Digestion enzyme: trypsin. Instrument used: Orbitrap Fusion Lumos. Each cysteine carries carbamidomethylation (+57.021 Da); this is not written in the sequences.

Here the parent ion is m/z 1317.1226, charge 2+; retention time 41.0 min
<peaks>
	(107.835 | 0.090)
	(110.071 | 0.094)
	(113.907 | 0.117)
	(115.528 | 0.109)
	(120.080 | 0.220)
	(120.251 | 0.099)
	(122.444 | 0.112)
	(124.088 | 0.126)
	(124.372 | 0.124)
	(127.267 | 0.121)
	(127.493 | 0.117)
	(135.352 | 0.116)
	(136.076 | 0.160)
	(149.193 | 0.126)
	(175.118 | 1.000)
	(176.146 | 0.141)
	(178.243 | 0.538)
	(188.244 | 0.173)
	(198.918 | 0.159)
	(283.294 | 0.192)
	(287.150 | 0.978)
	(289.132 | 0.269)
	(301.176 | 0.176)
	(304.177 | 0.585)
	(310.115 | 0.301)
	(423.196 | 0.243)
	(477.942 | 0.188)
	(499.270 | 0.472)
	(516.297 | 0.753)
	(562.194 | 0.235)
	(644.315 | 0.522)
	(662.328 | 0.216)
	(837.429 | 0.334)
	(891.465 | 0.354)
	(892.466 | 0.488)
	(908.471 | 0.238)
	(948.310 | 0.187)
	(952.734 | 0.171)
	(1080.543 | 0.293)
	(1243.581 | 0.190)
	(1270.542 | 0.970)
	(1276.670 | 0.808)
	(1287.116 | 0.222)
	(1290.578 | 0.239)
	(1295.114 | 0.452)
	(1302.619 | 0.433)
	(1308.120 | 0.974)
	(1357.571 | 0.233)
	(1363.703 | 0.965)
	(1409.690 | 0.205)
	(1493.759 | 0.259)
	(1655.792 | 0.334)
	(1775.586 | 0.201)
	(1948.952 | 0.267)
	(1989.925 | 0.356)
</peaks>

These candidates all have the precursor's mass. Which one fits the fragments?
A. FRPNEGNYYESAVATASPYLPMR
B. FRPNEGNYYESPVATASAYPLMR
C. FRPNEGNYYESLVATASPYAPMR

Final answer: B, FRPNEGNYYESPVATASAYPLMR. Number of matched b and y ions: 11 for A, 14 for B and 10 for C.

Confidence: 0.99
Ions assigned: 120.080: Imm-F, 136.076: Imm-Y, 175.118: y_1, 287.150: b_2-NH3, 289.132: y_2-NH3, 304.177: b_2, 499.270: y_4-NH3, 516.297: y_4, 644.315: b_5, 662.328: y_5-NH3, 837.429: y_7, 908.471: y_8, 1080.543: y_10, 1243.581: y_22²⁺, 1270.542: b_10, 1276.670: y_12, 1308.120: precursor-H2O²⁺, 1357.571: b_11, 1363.703: y_13, 1655.792: y_15, 1989.925: y_18